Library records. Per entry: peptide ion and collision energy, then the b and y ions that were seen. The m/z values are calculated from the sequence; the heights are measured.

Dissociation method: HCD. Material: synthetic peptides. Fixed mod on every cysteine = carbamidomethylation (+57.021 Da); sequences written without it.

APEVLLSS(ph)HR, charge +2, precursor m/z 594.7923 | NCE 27
(169.0972, 40) b2
(175.1190, 27) y1
(298.1397, 85) b3
(312.1779, 29) y2
(397.2082, 69) b4
(446.2260, 12) y7²⁺
(479.1762, 14) y3
(510.2922, 88) b5
(559.2737, 100) y9²⁺
(566.2083, 37) y4
(623.3763, 36) b6
(679.2923, 67) y5
(792.3764, 83) y6
(891.4448, 36) y7
(1020.4874, 26) y8

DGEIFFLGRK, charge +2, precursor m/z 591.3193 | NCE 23
(147.1128, 8) y1
(173.0557, 7) b2
(302.0983, 93) b3
(303.2139, 2) y2
(360.2354, 30) y3
(384.2318, 8) y6²⁺
(415.1823, 34) b4
(440.7738, 39) y7²⁺
(473.3195, 25) y4
(505.2951, 15) y8²⁺
(518.2665, 3) b9²⁺
(533.8058, 100) y9²⁺
(562.2507, 14) b5
(620.3879, 61) y5
(709.3192, 9) b6
(767.4563, 94) y6
(822.4033, 5) b7
(880.5403, 21) y7
(1035.5258, 7) b9

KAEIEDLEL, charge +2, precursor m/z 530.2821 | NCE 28
(132.1019, 100) y1
(200.1394, 3) b2
(261.1445, 11) y2
(329.1819, 8) b3
(343.6714, 3) b6²⁺
(374.2286, 2) y3
(400.2134, 2) b7²⁺
(442.2660, 13) b4
(464.7347, 6) b8²⁺
(571.3086, 15) b5
(618.2981, 2) y5
(686.3356, 71) b6
(799.4196, 91) b7
(928.4622, 98) b8

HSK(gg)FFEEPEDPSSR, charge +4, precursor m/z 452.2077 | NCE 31
(175.1190, 11) y1
(223.6215, 50) y4²⁺
(225.0982, 4) b2
(262.1510, 13) y2
(281.1350, 3) y5²⁺
(349.1830, 49) y3
(381.1901, 4) b5²⁺
(394.1827, 6) y7²⁺
(445.7114, 7) b6²⁺
(446.2358, 100) y4
(467.2361, 5) b3
(510.2327, 10) b7²⁺
(558.7591, 11) b8²⁺
(561.2627, 11) y5
(614.3045, 8) b4
(623.2804, 4) b9²⁺
(680.7938, 2) b10²⁺
(690.3053, 4) y6
(761.3729, 7) b5
(890.4155, 10) b6
(1019.4581, 18) b7

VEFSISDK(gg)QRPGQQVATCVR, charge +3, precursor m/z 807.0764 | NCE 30
(175.1190, 3) y1
(229.1183, 26) b2
(376.1867, 4) b3
(463.2187, 5) b4
(535.2657, 1) y4
(558.2849, 4) y10²⁺
(606.3028, 3) y5
(636.3355, 10) y11²⁺
(700.3648, 8) y12²⁺
(701.3597, 1) b11²⁺
(705.3712, 2) y6
(821.4337, 23) y13²⁺
(833.4298, 2) y7
(878.9472, 24) y14²⁺
(922.4632, 100) y15²⁺
(979.0052, 29) y16²⁺
(1022.5212, 43) y17²⁺
(1096.0554, 44) y18²⁺
(1115.5626, 5) y10
(1160.5768, 6) y19²⁺

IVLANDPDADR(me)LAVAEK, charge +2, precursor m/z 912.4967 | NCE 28
(147.1128, 12) y1
(213.1598, 68) b2
(326.2438, 36) b3
(347.1925, 27) y3
(397.2809, 7) b4
(599.8250, 42) y11²⁺
(626.3508, 22) b6
(714.3599, 10) y13²⁺
(749.8784, 27) y14²⁺
(800.4988, 12) y7
(806.4205, 70) y15²⁺
(986.5629, 14) y9
(1198.6426, 100) y11
(1313.6696, 23) y12
(1427.7125, 24) y13
(1477.8009, 9) b14
(1498.7496, 23) y14
(1548.8380, 14) b15

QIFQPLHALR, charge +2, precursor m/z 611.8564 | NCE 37
(175.1190, 20) y1
(242.1499, 13) b2
(288.2030, 5) y2
(353.7216, 7) y6²⁺
(359.2401, 10) y3
(389.2183, 6) b3
(496.2990, 13) y4
(609.3831, 6) y5
(706.4359, 100) y6
(834.4944, 19) y7
(981.5629, 62) y8
(1094.6470, 2) y9

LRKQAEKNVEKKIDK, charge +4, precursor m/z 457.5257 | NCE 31
(147.1128, 40) y1
(252.1630, 7) y4²⁺
(262.1397, 20) y2
(263.6766, 13) b4²⁺
(299.1952, 7) b5²⁺
(316.2105, 40) y5²⁺
(375.2238, 33) y3
(398.2874, 20) b3
(427.7640, 27) b7²⁺
(442.2614, 13) b11³⁺
(484.7854, 20) b8²⁺
(484.9597, 20) b12³⁺
(487.2875, 13) y8²⁺
(503.3188, 33) y4
(522.6544, 27) b13³⁺
(534.3196, 27) b9²⁺
(551.3350, 13) y9²⁺
(560.9967, 100) b14³⁺
(598.8409, 60) b10²⁺
(615.8563, 13) y10²⁺
(631.4138, 20) y5
(651.3748, 20) y11²⁺
(662.8884, 20) b11²⁺
(726.4257, 13) b6
(760.4564, 7) y6

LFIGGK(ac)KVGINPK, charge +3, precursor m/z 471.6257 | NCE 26
(244.1656, 7) y2
(261.1598, 21) b2
(358.2085, 2) y3
(491.8058, 5) y9²⁺
(520.3166, 46) y10²⁺
(528.3140, 5) y5
(576.8586, 100) y11²⁺
(627.3824, 4) y6
(650.3928, 28) y12²⁺
(755.4774, 2) y7
(1039.6259, 1) y10